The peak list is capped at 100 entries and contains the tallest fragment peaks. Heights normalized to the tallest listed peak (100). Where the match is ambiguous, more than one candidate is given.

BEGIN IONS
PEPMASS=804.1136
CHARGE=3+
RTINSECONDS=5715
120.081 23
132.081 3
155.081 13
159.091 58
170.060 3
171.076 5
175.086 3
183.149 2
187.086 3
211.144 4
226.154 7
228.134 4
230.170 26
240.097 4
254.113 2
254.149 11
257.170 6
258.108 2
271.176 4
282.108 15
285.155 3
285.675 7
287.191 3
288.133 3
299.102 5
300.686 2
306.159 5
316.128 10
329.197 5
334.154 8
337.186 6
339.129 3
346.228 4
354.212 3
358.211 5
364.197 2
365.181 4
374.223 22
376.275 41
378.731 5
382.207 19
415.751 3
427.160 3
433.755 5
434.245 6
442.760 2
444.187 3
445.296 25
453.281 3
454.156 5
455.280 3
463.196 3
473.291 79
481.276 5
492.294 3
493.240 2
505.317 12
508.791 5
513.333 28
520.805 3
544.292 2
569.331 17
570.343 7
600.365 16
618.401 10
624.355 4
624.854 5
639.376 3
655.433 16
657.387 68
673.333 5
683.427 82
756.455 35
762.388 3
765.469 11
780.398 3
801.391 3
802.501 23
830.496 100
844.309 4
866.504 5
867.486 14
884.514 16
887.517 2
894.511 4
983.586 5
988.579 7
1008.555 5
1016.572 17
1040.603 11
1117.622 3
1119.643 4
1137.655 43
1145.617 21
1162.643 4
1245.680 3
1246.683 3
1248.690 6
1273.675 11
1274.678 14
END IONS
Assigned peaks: 376.275 [y1], 513.333 [y2], 257.170 [y2(2+)], 600.365 [y3], 300.686 [y3(2+)], 657.387 [y4], 329.197 [y4(2+)], 756.455 [y5], 378.731 [y5(2+)], 884.514 [y6], 442.760 [y6(2+)], 983.586 [y7], 492.294 [y7(2+)], 1040.603 [y8], 520.805 [y8(2+)], 1137.655 [y9], 569.331 [y9(2+)], 287.191 [b1], 374.223 [b2], 473.291 [b3], 570.343 [b4], 683.427 [b5], 830.496 [b6], 1016.572 [b7], 1145.617 [b8], 1273.675 [b9], 639.376 [y4-18], 866.504 [y6-18], 867.486 [y6-17], 433.755 [y6-18(2+)], 434.245 [y6-17(2+)], 1119.643 [y9-18], 1248.690 [y10-17], 624.355 [y10-18(2+)], 624.854 [y10-17(2+)], 455.280 [b3-18], 346.228 [a2], 445.296 [a3], 655.433 [a5], 802.501 [a6], 988.579 [a7], 1117.622 [a8], 1245.680 [a9], 155.081 [int. PG], 183.149 [int. PL-28], 211.144 [int. PL], 228.134 [int. VQ], 240.097 [int. EQ-18], 254.149 [int. PGV], 258.108 [int. EQ], 285.155 [int. GVQ], 288.133 [int. WE-28], 306.159 [int. FW-28], 316.128 [int. WE], 334.154 [int. FW], 358.211 [int. PLF], 382.207 [int. QPGV], 444.187 [int. WEQ], 463.196 [int. FWE], 481.276 [int. PGVQV], 544.292 [int. PLFW], 673.333 [int. PLFWE], 801.391 [int. PLFWEQ], 120.081 [immonium F], 159.091 [immonium W], 230.170 [whole tag], 1246.683 [a9 isotope], 1274.678 [b9 isotope]
Hits:
- (tmt)-GSVPLFWEQPGVQVGSHK(tmt) (prob. 99%)
Theoretical neutral mass: 2409.3211 Da; Share of listed intensity explained: 87%; Backbone bonds with an ion: 17 of 17; Protein match: phosphoinositide 5-phosphatase (Synj, Q5U0V7); Taxon: Drosophila melanogaster; Observed mass: 2409.319 Da

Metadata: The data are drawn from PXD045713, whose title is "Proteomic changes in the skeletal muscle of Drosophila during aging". The sample was taken from Drosophila melanogaster. Recorded for this sample: run type: fraction series; strain: w1118; material: thorax (skeletal muscle), male; mixed conditions: age 1 week and 8 weeks; fraction: 4. The proteins had been digested by trypsin. Spectra were recorded on Orbitrap Fusion using HCD fragmentation.